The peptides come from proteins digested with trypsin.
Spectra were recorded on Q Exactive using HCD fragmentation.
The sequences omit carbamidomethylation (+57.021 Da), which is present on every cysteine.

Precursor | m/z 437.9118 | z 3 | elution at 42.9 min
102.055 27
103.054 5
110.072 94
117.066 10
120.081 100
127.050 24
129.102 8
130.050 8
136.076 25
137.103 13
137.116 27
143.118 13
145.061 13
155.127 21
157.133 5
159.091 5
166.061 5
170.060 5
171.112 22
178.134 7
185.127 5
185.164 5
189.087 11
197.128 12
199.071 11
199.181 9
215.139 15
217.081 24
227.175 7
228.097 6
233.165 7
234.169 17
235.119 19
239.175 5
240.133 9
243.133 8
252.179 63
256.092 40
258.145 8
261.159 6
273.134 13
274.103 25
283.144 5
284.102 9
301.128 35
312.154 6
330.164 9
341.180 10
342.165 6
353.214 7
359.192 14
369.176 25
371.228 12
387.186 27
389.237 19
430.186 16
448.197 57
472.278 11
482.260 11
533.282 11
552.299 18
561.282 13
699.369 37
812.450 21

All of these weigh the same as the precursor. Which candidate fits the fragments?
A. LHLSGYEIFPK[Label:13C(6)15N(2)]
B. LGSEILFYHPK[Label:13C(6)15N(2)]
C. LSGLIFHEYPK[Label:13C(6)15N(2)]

It's B: LGSEILFYHPK[Label:13C(6)15N(2)]. Matched b and y ions stand at 2 for A, 9 for B and 5 for C.

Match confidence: high
Ions assigned:
- 155.127: y1+
- 252.179: y2+
- 389.237: y3+
- 552.299: y4+
- 699.369: y5+
- 812.450: y6+
- 171.112: b2+
- 258.145: b3+
- 387.186: b4+
- 137.116: y1-H2O+
- 234.169: y2-H2O+
- 371.228: y3-H2O+
- 240.133: b3-H2O+
- 369.176: b4-H2O+
- 482.260: b5-H2O+
- 143.118: a2+
- 359.192: a4+
- 117.066: int. GS-CO
- 127.050: int. GS-H2O
- 145.061: int. GS
- 189.087: int. SE-CO
- 199.071: int. SE-H2O
- 199.181: int. IL-CO
- 215.139: int. EI-CO
- 217.081: int. SE
- 227.175: int. IL
- 233.165: int. LF-CO
- 235.119: int. HP
- 243.133: int. EI
- 256.092: int. GSE-H2O
- 261.159: int. LF
- 273.134: int. YH-CO
- 274.103: int. GSE
- 301.128: int. YH
- 312.154: int. SEI-H2O
- 330.164: int. SEI
- 448.197: int. FYH
- 561.282: int. LFYH
- 102.055: E immonium
- 110.072: H immonium
- 120.081: F immonium
- 136.076: Y immonium